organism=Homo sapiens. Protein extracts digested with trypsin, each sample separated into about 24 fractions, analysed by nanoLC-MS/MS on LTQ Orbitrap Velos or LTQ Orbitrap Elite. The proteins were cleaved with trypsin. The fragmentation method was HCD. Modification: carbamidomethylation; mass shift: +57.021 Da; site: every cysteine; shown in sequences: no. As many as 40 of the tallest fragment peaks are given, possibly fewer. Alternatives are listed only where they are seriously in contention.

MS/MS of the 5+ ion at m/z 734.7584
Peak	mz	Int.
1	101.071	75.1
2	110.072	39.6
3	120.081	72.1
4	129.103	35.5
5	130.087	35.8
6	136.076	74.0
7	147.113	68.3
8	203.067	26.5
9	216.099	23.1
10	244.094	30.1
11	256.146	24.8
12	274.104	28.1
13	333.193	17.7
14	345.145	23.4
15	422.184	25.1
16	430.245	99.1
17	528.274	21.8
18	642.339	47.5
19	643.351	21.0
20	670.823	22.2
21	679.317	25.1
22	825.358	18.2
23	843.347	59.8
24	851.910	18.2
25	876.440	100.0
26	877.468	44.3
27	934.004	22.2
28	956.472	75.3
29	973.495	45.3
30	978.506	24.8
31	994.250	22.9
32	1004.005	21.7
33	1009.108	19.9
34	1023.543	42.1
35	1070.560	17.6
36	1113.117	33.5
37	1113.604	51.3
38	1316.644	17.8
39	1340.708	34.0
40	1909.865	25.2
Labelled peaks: y1 +K at 147.11, y2 +W at 333.19, y3 +P at 430.25, y7 at 876.44, y11^2 at 670.82, b2 +QD at 244.09, b3 +T at 345.15, y1-18 at 129.10, y1-17 at 130.09, y17-18^2 at 1004.01, b7-17 at 843.35, b7-17^2 at 422.18, a1 at 101.07, a2 at 216.10, int(SD) at 203.07, int(SDA) at 274.10, H immonium at 110.07, F immonium at 120.08, Y immonium at 136.08
Peptide call: QDTERETLQSDAASLATRLENPGYFPHPDPWK
Confidence: weak, 60%
Other possibilities: something else, weak, 40%
Observed mass: 3668.756 Da